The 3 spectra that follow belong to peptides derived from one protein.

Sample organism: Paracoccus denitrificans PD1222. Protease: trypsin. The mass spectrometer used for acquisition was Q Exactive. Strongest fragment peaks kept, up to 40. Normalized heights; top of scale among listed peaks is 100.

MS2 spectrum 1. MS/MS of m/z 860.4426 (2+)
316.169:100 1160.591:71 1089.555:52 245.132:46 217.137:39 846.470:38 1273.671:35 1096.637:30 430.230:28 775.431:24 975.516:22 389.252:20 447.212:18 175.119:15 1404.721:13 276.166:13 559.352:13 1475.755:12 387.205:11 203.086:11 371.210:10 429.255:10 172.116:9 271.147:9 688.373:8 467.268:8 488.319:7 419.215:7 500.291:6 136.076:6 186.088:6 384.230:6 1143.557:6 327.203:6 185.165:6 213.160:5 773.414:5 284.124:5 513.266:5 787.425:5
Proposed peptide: MLAMLANEASEAVLTR
Probability: 0.99
Labelled peaks:
y1 +R 175.119
y2 +T 276.166
y3 +L 389.252
y4 +V 488.319
y5 +A 559.352
y7 +SE 775.431
y8 +A 846.470
y9 +E 975.516
y10 +N 1089.555
y11 +A 1160.591
y12 +L 1273.671
y13 +M 1404.721
y14 +A 1475.755
b2 +ML 245.132
b3 +A 316.169
b4 +M 447.212
y11-NH3 1143.557
a2 217.137
a4 419.215
internal VL-CO 185.165
internal AN 186.088
internal AM 203.086
internal VL 213.160
internal AMLA 387.205
internal LAML 429.255

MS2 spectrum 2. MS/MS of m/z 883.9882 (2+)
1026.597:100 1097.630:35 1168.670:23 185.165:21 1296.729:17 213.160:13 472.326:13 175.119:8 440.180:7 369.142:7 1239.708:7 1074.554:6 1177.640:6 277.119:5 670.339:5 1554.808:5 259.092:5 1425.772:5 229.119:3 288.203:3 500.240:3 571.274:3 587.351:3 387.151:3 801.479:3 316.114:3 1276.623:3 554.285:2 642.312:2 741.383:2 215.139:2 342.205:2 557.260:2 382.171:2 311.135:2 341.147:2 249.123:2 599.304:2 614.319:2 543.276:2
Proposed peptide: LVEEGAAAPQTIDAILR
Probability: 0.99
Labelled peaks:
y1 +R 175.119
y2 +L 288.203
y4 +AI 472.326
y5 +D 587.351
y7 +TI 801.479
y9 +PQ 1026.597
y10 +A 1097.630
y11 +A 1168.670
y12 +A 1239.708
y13 +G 1296.729
y14 +E 1425.772
y15 +E 1554.808
b2 +LV 213.160
b3 +E 342.205
b6 +EGA 599.304
b7 +A 670.339
b8 +A 741.383
a2 185.165
internal TI 215.139
internal VE 229.119
internal EE 259.092
internal EEG 316.114
internal EEGA 387.151

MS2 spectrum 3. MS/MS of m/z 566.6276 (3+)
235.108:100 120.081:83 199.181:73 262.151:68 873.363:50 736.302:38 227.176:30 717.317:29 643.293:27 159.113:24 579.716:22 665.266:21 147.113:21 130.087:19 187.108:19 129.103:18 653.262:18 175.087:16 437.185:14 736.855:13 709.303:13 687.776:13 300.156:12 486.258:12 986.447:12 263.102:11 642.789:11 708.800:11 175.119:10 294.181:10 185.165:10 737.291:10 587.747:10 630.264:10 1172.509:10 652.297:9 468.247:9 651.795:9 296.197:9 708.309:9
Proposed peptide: ILSVLDAIHAAC(cam)GDSR
Probability: 0.99
Labelled peaks:
y1 +R 175.119
y2 +S 262.151
y6 665.266
y7 +A 736.302
y8 +H 873.363
y8++ 437.185
y9 +I 986.447
y11 +DA 1172.509
b2 +IL 227.176
b3-H2O 296.197
a2 199.181
internal LDA 300.156

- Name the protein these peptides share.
  3-hydroxyacyl-CoA dehydrogenase (Pden_0197, A1AYG9).

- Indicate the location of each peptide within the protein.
  LVEEGAAAPQTIDAILR (207-223), MLAMLANEASEAVLTR (423-438), ILSVLDAIHAACGDSR (471-486).

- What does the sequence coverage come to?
  Residue count: 49 covered of 509 total (10%).